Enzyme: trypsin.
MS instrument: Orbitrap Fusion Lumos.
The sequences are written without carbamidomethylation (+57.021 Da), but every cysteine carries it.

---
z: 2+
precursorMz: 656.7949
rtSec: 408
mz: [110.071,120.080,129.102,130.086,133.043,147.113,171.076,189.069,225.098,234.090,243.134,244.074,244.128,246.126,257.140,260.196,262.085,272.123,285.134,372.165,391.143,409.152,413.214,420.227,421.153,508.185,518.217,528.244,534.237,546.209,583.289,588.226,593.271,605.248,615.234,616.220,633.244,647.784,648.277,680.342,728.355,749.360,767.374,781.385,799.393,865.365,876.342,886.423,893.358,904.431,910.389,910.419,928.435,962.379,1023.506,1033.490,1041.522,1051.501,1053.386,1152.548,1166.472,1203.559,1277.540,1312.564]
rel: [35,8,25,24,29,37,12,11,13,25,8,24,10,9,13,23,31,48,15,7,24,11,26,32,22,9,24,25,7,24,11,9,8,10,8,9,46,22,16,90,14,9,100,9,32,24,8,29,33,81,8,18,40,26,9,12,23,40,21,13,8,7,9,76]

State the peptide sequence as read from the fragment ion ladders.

A precursor at m/z 656.7949 with charge 2+ means a neutral mass of 1311.575 Da.

For the y series, read from the C-terminus and start from water plus a proton (19.018):
y1 147.113: +128.095 = K
y2 260.196: +113.083 = L/I
y3 420.227: +160.031 = C(+57.02)
y4 583.289: +163.062 = Y
y5 680.342: +97.053 = P
y6 767.374: +87.032 = S
y7 904.431: +137.057 = H
y8 1051.501: +147.070 = F
y9 1152.548: +101.047 = T
What remains between the final y ion and the whole peptide (MH+)? 160.03 = C(+57.02)

b ladder, read from the N-terminal end, beginning with a proton (1.007):
b2 262.085: +261.078 = a gap consistent with C(+57.02) + T, or M(+15.99) + N
b3 409.152: +147.067 = F
b4 546.209: +137.057 = H
b5 633.244: +87.035 = S
b7 893.358: +260.114 = a gap consistent with L/I + M(+15.99), or P + Y
b8 1053.386: +160.028 = C(+57.02)
b9 1166.472: +113.086 = L/I
From the final b ion to the whole peptide (MH+ minus water): 128.10 = K

The spectrum is assigned to CTFHSPYCLK, calculated mass 1311.574 Da. These steps cannot tell L from I.

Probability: 0.99
Peak labels:
147.113	y1
260.196	y2
420.227	y3
583.289	y4
680.342	y5
767.374	y6
904.431	y7
1051.501	y8
1152.548	y9
262.085	b2
409.152	b3
546.209	b4
633.244	b5
893.358	b7
1053.386	b8
1166.472	b9
129.102	y1-H2O
130.086	y1-NH3
749.360	y6-H2O
886.423	y7-H2O
1033.490	y8-H2O
244.074	b2-H2O
391.143	b3-H2O
615.234	b5-H2O
133.043	a1
234.090	a2
518.217	a4
605.248	a5
865.365	a7
647.784	precursor-H2O^2
648.277	precursor-NH3^2
225.098	internal HS
257.140	internal FH-CO
285.134	internal FH
372.165	internal FHS
421.153	internal PYC
508.185	internal SPYC
534.237	internal PYCL
110.071	Imm-H
120.080	Imm-F